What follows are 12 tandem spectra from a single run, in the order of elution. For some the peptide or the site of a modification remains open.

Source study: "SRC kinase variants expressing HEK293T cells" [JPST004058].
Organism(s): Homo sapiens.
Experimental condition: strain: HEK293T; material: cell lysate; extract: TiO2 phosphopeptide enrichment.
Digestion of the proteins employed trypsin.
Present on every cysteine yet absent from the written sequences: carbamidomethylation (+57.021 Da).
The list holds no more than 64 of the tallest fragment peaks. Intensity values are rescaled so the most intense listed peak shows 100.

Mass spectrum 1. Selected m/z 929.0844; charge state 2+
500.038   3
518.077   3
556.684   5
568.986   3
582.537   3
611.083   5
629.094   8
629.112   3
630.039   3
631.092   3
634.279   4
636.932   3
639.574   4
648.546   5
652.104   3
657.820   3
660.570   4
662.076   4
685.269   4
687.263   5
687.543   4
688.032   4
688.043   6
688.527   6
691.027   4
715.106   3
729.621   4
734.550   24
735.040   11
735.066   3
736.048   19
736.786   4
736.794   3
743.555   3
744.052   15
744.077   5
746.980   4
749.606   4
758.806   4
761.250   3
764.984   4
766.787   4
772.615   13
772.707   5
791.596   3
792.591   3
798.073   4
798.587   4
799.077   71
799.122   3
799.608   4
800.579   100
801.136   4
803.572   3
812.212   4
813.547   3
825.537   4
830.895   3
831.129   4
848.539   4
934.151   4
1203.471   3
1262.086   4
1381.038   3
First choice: IITGKTGVLPPPTLPKPK, about even
Ion assignments: none made

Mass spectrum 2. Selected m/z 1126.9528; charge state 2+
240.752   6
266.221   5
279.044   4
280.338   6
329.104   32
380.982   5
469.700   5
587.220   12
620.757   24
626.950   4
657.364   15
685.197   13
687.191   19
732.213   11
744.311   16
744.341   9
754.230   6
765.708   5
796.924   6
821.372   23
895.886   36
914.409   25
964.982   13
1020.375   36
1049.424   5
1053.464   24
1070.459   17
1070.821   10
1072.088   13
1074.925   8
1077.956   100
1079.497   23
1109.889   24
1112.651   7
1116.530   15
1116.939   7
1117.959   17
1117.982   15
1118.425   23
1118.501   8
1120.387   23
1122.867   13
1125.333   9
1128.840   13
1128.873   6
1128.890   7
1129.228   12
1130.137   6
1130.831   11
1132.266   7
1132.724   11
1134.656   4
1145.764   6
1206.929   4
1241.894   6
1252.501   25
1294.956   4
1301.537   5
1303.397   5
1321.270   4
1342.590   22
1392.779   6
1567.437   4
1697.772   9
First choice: S(ph)CVEEPEPEPEAAEGDGDKK, about even
Ion assignments:
240.752   6 "none"
266.221   5 "none"
279.044   4 "none"
280.338   6 "none"
329.104   32 "none"
380.982   5 "none"
469.700   5 "none"
587.220   12 "b5-H3PO4"
620.757   24 "none"
626.950   4 "none"
657.364   15 "none"
685.197   13 "b5"
687.191   19 "none"
732.213   11 "none"
744.311   16 "none"
744.341   9 "none"
754.230   6 "none"
765.708   5 "none"
796.924   6 "none"
821.372   23 "none"
895.886   36 "none"
914.409   25 "none"
964.982   13 "none"
1020.375   36 "none"
1049.424   5 "none"
1053.464   24 "none"
1070.459   17 "none"
1070.821   10 "none"
1072.088   13 "none"
1074.925   8 "none"
1077.956   100 "precursor-H3PO4++"
1079.497   23 "none"
1109.889   24 "none"
1112.651   7 "none"
1116.530   15 "y11"
1116.939   7 "none"
1117.959   17 "precursor-H2O++"
1117.982   15 "none"
1118.425   23 "precursor-NH3++"
1118.501   8 "none"
1120.387   23 "none"
1122.867   13 "none"
1125.333   9 "none"
1128.840   13 "none"
1128.873   6 "none"
1128.890   7 "none"
1129.228   12 "none"
1130.137   6 "none"
1130.831   11 "none"
1132.266   7 "none"
1132.724   11 "none"
1134.656   4 "none"
1145.764   6 "none"
1206.929   4 "none"
1241.894   6 "none"
1252.501   25 "none"
1294.956   4 "none"
1301.537   5 "none"
1303.397   5 "none"
1321.270   4 "none"
1342.590   22 "y13"
1392.779   6 "none"
1567.437   4 "none"
1697.772   9 "y16"

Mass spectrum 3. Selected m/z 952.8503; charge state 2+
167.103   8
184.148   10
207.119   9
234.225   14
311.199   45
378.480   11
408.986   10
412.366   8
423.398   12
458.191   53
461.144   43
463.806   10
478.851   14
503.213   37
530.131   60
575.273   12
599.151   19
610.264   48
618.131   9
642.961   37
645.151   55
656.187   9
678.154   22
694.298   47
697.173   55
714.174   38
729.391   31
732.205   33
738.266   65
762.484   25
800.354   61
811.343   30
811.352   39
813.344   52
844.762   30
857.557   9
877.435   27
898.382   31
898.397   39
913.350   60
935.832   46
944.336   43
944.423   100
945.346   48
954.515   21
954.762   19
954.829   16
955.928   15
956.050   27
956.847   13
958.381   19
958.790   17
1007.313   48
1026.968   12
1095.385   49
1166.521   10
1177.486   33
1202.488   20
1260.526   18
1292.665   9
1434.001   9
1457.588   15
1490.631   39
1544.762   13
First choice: none found

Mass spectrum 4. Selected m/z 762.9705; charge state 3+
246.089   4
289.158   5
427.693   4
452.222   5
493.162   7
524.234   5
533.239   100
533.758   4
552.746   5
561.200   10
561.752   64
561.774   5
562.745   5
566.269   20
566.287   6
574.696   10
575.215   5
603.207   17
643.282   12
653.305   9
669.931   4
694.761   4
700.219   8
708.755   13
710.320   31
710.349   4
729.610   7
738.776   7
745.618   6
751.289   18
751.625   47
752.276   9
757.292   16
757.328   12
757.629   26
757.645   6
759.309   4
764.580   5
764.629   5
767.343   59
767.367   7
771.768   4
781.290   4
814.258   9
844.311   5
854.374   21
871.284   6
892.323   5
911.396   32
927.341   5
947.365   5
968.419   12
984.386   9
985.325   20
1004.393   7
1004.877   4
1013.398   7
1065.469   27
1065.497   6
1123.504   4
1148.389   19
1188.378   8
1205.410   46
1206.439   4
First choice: unknown

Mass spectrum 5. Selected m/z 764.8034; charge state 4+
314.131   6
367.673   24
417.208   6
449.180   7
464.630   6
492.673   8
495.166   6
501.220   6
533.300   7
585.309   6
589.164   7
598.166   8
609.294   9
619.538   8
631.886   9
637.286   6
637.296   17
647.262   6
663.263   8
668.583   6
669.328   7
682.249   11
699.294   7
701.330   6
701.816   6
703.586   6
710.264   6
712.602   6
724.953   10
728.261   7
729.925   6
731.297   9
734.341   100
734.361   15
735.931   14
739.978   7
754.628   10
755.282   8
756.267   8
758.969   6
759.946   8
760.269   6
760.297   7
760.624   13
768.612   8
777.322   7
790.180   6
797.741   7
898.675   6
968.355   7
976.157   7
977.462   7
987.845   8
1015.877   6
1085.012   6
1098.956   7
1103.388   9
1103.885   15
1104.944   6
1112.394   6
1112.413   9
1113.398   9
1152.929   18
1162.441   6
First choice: unidentified

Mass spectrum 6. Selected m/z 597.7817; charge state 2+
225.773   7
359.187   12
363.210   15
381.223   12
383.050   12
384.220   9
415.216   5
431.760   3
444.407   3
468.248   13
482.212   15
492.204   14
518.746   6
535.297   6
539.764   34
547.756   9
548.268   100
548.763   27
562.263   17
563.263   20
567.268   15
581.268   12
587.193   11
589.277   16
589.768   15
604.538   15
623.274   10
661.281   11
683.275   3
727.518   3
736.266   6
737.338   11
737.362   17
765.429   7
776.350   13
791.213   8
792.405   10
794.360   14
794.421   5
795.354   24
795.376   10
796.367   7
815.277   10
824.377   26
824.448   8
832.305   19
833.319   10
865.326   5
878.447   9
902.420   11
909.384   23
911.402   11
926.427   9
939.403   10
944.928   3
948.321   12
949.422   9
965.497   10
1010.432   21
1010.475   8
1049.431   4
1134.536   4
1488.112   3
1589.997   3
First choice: LAAEYCPGTGR, less likely
Ion assignments:
225.773   7 "none"
359.187   12 "none"
363.210   15 "none"
381.223   12 "none"
383.050   12 "none"
384.220   9 "none"
415.216   5 "none"
431.760   3 "none"
444.407   3 "none"
468.248   13 "none"
482.212   15 "none"
492.204   14 "none"
518.746   6 "none"
535.297   6 "none"
539.764   34 "none"
547.756   9 "none"
548.268   100 "b5"
548.763   27 "none"
562.263   17 "none"
563.263   20 "none"
567.268   15 "none"
581.268   12 "none"
587.193   11 "none"
589.277   16 "precursor-NH3++"
589.768   15 "none"
604.538   15 "none"
623.274   10 "none"
661.281   11 "none"
683.275   3 "none"
727.518   3 "none"
736.266   6 "none"
737.338   11 "none"
737.362   17 "none"
765.429   7 "none"
776.350   13 "none"
791.213   8 "none"
792.405   10 "none"
794.360   14 "none"
794.421   5 "none"
795.354   24 "none"
795.376   10 "none"
796.367   7 "none"
815.277   10 "none"
824.377   26 "none"
824.448   8 "none"
832.305   19 "none"
833.319   10 "none"
865.326   5 "none"
878.447   9 "none"
902.420   11 "none"
909.384   23 "none"
911.402   11 "none"
926.427   9 "none"
939.403   10 "y8"
944.928   3 "none"
948.321   12 "none"
949.422   9 "none"
965.497   10 "none"
1010.432   21 "y9"
1010.475   8 "none"
1049.431   4 "none"
1134.536   4 "none"
1488.112   3 "none"
1589.997   3 "none"

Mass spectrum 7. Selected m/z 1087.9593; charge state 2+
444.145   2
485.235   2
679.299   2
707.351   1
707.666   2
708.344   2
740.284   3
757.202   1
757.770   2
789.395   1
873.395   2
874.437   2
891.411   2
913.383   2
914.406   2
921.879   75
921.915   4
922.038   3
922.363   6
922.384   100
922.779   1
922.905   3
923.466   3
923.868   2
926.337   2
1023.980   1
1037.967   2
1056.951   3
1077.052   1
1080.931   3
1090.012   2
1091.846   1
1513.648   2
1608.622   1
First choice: not identified

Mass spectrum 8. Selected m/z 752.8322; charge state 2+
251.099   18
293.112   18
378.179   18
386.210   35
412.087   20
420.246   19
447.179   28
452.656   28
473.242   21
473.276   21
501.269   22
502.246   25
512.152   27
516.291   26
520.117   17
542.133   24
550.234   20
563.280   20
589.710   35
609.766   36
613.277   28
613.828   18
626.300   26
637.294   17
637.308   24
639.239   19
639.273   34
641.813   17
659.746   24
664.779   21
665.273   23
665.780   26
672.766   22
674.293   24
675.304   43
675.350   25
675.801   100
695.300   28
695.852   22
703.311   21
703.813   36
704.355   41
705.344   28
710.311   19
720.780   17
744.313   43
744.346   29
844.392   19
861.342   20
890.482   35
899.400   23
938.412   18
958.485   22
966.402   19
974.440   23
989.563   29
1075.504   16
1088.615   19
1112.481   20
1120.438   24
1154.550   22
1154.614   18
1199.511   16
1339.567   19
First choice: none found

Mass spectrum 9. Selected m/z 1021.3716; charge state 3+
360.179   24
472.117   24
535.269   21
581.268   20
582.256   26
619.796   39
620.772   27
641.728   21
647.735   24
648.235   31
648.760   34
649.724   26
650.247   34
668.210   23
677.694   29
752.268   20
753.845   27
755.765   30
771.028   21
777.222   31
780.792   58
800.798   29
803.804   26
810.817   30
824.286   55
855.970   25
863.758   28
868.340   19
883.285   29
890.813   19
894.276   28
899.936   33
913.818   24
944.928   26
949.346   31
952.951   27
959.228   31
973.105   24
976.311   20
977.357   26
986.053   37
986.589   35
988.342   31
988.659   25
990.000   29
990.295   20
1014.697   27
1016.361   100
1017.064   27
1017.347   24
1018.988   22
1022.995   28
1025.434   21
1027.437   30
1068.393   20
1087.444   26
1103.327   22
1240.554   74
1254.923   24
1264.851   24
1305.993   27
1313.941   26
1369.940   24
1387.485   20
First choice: unknown

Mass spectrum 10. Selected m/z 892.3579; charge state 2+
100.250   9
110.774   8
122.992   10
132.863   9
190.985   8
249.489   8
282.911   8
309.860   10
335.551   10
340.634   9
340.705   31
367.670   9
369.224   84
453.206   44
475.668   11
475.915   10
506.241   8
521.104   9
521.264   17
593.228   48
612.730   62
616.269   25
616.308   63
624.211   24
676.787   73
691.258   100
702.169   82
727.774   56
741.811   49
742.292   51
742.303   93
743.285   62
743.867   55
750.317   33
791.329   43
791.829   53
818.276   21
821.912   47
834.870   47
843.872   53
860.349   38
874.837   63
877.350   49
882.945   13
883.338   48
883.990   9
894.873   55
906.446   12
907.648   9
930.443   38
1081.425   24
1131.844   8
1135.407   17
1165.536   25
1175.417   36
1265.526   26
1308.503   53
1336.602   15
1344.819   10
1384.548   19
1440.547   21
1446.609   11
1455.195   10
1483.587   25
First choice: none found

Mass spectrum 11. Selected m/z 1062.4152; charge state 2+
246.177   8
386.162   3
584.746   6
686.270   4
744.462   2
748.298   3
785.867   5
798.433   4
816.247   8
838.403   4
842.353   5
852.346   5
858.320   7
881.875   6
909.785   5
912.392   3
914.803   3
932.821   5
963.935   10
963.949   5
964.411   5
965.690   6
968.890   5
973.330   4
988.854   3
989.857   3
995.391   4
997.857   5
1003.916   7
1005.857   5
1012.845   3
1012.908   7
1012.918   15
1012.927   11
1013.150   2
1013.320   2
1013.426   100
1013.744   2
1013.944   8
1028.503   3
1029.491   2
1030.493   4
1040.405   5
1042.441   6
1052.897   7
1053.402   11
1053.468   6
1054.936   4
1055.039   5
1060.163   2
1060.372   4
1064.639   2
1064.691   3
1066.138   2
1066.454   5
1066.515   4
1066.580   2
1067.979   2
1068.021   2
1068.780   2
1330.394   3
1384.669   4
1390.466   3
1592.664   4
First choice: unidentified

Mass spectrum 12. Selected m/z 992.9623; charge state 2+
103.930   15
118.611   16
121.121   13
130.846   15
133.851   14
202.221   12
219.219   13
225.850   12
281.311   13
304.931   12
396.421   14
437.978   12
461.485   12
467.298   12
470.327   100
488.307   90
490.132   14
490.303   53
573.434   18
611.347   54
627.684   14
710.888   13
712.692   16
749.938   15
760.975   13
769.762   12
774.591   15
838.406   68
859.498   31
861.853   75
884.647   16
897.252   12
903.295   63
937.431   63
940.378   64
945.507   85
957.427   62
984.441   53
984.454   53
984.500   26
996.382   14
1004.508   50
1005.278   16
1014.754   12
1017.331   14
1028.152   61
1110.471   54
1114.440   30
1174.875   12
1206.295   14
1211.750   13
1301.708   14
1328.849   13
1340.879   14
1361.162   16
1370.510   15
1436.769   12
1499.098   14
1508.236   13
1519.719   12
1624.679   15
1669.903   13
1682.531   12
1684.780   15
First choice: DGKPVIEY(ph)QEEELLDK, less likely
Ion assignments:
103.930   15 "none"
118.611   16 "none"
121.121   13 "none"
130.846   15 "none"
133.851   14 "none"
202.221   12 "none"
219.219   13 "none"
225.850   12 "none"
281.311   13 "none"
304.931   12 "none"
396.421   14 "none"
437.978   12 "none"
461.485   12 "none"
467.298   12 "none"
470.327   100 "none"
488.307   90 "y4"
490.132   14 "none"
490.303   53 "none"
573.434   18 "none"
611.347   54 "none"
627.684   14 "none"
710.888   13 "none"
712.692   16 "none"
749.938   15 "none"
760.975   13 "none"
769.762   12 "none"
774.591   15 "none"
838.406   68 "none"
859.498   31 "none"
861.853   75 "none"
884.647   16 "none"
897.252   12 "none"
903.295   63 "none"
937.431   63 "none"
940.378   64 "none"
945.507   85 "none"
957.427   62 "none"
984.441   53 "none"
984.454   53 "precursor-NH3++"
984.500   26 "none"
996.382   14 "none"
1004.508   50 "none"
1005.278   16 "none"
1014.754   12 "none"
1017.331   14 "none"
1028.152   61 "none"
1110.471   54 "b9"
1114.440   30 "none"
1174.875   12 "none"
1206.295   14 "none"
1211.750   13 "none"
1301.708   14 "none"
1328.849   13 "none"
1340.879   14 "none"
1361.162   16 "none"
1370.510   15 "none"
1436.769   12 "none"
1499.098   14 "none"
1508.236   13 "none"
1519.719   12 "none"
1624.679   15 "none"
1669.903   13 "none"
1682.531   12 "none"
1684.780   15 "y13"